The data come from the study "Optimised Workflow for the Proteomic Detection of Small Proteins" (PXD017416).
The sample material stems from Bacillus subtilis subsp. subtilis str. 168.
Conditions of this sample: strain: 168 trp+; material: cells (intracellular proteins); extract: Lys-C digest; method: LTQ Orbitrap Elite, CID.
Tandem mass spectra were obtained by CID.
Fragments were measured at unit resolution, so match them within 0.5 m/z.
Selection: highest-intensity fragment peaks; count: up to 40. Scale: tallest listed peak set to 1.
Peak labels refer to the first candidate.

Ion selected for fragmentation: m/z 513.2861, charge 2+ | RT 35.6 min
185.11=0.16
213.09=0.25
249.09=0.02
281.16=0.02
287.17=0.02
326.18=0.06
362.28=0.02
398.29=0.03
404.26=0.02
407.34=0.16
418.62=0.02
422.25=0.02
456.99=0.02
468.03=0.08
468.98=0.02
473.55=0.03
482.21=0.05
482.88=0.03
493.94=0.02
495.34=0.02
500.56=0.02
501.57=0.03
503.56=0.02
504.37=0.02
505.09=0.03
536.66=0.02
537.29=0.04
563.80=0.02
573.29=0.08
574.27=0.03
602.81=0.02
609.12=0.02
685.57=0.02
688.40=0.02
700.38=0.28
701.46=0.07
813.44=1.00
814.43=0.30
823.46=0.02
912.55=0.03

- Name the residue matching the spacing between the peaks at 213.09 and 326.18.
  gap=113.09; residue=leucine or isoleucine (L/I); residue mass=113.08

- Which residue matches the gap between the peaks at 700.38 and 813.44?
  Here the gap is 113.06, a match for leucine or isoleucine (L/I) with its residue mass of 113.08.

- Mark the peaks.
  422.25,y3 +QFK
537.29,y4 +D
700.38,y5 +Y
813.44,y6 +I
407.34,y6^2
912.55,y7 +V
456.99,y7^2
213.09,b2 +LV
326.18,b3 +I
404.26,y3-H2O
398.29,y6-H2O^2
185.11,a2
701.46,y5+i
814.43,y6+i

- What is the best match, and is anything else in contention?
  LVIYDQFK
Assignment confidence: confident, 99%

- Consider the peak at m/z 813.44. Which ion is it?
  m/z 813.44 is y6: the last 6 residues (IYDQFK), charge 1+.

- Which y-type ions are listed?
  y3, y4, y5, y6 and y7.

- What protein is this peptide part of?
  Uncharacterized protein YycD (yycD, P37480), residues 51 to 58.

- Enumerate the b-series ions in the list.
  b2 and b3.